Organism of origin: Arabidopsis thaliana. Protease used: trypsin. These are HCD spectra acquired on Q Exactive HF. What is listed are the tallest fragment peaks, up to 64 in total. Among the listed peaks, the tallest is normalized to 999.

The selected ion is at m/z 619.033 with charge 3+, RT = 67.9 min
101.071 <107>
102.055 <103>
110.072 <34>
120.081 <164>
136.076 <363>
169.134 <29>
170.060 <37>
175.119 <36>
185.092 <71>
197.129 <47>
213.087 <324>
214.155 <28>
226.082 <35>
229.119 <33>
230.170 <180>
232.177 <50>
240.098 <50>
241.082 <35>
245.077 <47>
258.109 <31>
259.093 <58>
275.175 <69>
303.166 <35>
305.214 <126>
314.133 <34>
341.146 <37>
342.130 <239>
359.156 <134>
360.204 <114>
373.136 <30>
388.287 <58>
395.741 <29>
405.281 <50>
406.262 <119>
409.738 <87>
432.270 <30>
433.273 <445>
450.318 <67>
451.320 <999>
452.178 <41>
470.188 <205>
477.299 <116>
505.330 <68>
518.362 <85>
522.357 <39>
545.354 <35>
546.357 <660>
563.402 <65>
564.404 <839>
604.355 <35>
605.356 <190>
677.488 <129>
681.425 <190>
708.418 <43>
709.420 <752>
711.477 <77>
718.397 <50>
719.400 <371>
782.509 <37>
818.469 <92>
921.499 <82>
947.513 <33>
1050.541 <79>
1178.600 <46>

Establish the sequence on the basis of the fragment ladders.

The precursor appears at m/z 619.033 with charge 3+; its neutral mass is 1854.077 Da.

Series: y; read from: C-terminus; start: water plus a proton (19.018):
y1 451.320: +432.302 = K(+304.21)
y2 564.404: +113.084 = L/I
y3 677.488: +113.084 = L/I
End of the y ladder to MH+: 1177.60 = unidentified residues

b series, N-terminal end first, starting from the mass of a proton (1.007):
b1 433.273: +432.266 = Q with the terminal +304.21
b2 546.357: +113.084 = L/I
b3 709.420: +163.063 = Y
b5 921.499: +212.079 = a gap that fits D + P (order open)
b6 1050.541: +129.042 = E
b7 1178.600: +128.059 = Q
Last b -> MH+ - H2O (whole peptide): 658.47 = unidentified residues

These singly charged ions give only part of the sequence: (+304.21)-QLY{212.079}EQLLK(+304.21). Mass does not tell L from I, so L stands for either.

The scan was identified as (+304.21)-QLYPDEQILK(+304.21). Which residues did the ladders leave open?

Gap 212.079 -> PD (212.080)
Its calculated mass is 1854.075 Da, and the precursor gives 1854.077.

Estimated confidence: high
Explained peaks: y1 +K(+304.21) (451.320); y2 +L (564.404); y3 +I (677.488); b1 +(+304.21)-Q (433.273); b2 +L (546.357); b3 +Y (709.420); b5 +PD (921.499); b6 +E (1050.541); b7 +Q (1178.600); a1 (405.281); a2 (518.362); a3 (681.425); internal-PD-CO (185.092); internal-PD (213.087); internal-EQ-H2O (240.098); internal-DE (245.077); internal-EQ (258.109); internal-PDE (342.130); internal-DEQ (373.136); internal-PDEQ (470.188); imm(Q) (101.071); imm(E) (102.055); imm(Y) (136.076); whole tag (305.214)
Another precursor seems to contribute: (+304.21)-TAQNVEEAFIK(+304.21), charge 3, m/z 620.02; its peaks: b2 (477.299); b3 (605.356); b4 (719.400); y4 (782.509); b5 (818.469); b6 (947.513)